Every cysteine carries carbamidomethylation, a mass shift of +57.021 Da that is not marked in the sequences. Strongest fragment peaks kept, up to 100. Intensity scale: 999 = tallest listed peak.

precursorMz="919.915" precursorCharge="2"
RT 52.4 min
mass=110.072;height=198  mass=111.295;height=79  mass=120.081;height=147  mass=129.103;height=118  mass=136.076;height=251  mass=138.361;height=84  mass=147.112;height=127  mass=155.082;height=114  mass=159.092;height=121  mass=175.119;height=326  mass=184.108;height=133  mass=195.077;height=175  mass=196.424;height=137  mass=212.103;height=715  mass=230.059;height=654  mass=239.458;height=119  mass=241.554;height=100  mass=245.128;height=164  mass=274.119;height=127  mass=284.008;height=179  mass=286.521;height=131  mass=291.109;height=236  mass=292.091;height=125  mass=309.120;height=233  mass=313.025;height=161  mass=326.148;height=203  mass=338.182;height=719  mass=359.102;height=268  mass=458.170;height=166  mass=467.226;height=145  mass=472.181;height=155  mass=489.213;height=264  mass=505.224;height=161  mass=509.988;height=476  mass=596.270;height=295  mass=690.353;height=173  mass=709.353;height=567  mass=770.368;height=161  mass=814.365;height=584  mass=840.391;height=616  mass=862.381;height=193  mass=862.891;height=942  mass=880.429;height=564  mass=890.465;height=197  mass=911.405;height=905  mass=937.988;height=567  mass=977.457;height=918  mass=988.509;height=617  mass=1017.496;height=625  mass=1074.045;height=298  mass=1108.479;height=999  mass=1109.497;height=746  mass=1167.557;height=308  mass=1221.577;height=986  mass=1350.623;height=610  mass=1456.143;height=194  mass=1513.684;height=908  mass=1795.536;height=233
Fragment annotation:
175.119: y_1
338.182: y_2
467.226: y_3
596.270: y_4
709.353: y_5
840.391: y_6
977.457: y_7
1108.479: y_8
1221.577: y_9
1350.623: y_10
1513.684: y_11
814.365: y_12++
862.891: y_13++
212.103: b_2
326.148: b_3
489.213: b_4
862.381: b_7
195.077: b_2-NH3
309.120: b_3-NH3
472.181: b_4-NH3
184.108: a_2
911.405: precursor-NH3++
110.072: immonium H
136.076: immonium Y
Candidates:
- NPNYEIMHMIEEYR, secure, 99%
Modifications: none; Share of listed intensity explained: 58%; Bonds covered: 13 of 13; Protein match: Kinesin-like protein KIF2B (KIF2B, Q8N4N8); Species: Homo sapiens; Observed mass: 1837.815 Da; Order not shown by the fragments: none

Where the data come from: Species sampled: Homo sapiens. The protein sample was treated with trypsin for digestion. The fragments were produced by HCD.